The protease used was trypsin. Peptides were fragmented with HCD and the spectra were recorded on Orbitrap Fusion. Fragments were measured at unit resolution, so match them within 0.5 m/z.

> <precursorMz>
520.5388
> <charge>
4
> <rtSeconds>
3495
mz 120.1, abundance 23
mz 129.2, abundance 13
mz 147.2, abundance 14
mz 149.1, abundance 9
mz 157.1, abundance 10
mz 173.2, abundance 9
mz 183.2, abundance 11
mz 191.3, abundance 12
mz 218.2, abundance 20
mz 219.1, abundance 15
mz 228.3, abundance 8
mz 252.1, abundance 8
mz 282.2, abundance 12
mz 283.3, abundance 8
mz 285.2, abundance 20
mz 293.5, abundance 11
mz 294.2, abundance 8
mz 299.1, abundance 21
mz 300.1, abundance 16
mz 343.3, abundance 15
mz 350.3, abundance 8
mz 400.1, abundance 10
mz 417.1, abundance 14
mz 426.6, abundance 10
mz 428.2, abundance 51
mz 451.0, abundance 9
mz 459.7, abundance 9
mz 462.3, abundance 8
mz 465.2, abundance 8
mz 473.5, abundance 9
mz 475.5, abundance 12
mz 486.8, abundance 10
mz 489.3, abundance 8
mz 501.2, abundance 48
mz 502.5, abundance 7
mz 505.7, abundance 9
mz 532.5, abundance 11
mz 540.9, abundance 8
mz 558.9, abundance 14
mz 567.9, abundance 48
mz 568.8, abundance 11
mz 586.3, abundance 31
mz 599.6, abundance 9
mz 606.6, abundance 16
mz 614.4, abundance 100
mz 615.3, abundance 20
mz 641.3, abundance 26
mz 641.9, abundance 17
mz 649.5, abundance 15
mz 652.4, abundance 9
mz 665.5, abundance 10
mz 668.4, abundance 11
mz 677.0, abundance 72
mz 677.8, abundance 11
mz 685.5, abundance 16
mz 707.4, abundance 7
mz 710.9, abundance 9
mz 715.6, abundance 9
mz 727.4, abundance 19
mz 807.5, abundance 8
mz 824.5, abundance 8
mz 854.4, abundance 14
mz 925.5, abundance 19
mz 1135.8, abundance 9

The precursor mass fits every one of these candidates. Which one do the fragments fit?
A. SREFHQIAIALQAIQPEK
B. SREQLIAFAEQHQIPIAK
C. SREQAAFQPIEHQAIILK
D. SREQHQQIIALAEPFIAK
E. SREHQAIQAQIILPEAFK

SREQLIAFAEQHQIPIAK, listed as B.

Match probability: 0.99
Interpreted peaks:
b5	614.4
y12++	677.0
y4 or y11+++	428.2
y10++	567.9
b4	501.2
a5	586.3
y11++	641.3
F immonium	120.1
y2	218.2
b5 M+1	615.3
b6	727.4
y1	147.2
y9++	532.5
b8++	473.5
y13+++	489.3